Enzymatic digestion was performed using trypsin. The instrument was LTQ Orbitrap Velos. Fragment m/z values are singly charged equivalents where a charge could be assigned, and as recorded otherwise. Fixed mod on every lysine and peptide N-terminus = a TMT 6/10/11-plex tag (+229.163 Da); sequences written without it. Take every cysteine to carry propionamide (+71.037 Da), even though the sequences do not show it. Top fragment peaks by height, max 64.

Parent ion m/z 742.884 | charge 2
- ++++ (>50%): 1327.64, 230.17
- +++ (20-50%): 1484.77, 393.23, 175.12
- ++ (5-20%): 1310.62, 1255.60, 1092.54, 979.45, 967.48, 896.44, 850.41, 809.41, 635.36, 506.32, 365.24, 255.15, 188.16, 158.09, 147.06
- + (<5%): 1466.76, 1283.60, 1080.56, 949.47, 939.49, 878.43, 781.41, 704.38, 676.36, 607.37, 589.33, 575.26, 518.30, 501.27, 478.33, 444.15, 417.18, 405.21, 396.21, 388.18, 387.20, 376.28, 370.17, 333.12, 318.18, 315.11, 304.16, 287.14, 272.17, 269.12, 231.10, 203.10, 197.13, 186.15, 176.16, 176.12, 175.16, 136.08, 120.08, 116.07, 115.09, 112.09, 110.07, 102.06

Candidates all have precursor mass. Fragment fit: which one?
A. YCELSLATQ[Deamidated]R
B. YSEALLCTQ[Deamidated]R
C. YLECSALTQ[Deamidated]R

C; YLECSALTQ[Deamidated]R. Matched fragment ions of the b and y series: 10 for A, 6 for B and 15 for C.

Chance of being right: 99%
Fragment matches:
  102.06 E immonium
  112.09 R-NH3 immonium
  136.08 Y immonium
  158.09 y(1)-NH3
  175.12 y(1)
  176.12 y(1) iso1
  203.10 internal TQ[Deamidated]-CO
  230.17 intact tag
  231.10 internal TQ[Deamidated]
  287.14 y(2)-NH3
  304.16 y(2)
  315.11 internal CSA-H2O
  333.12 internal CSA
  365.24 a(1)
  387.20 y(3)-H2O
  388.18 y(3)-NH3
  393.23 b(1)
  405.21 y(3)
  417.18 internal LEC
  478.33 a(2)
  501.27 y(4)-NH3
  506.32 b(2)
  589.33 y(5)
  607.37 a(3)
  635.36 b(3)
  676.36 y(6)
  781.41 a(4)
  809.41 b(4)
  850.41 y(7)
  878.43 b(5)-H2O
  896.44 b(5)
  939.49 a(6)
  949.47 b(6)-H2O
  967.48 b(6)
  979.45 y(8)
  1080.56 b(7)
  1092.54 y(9)
  1484.77 parent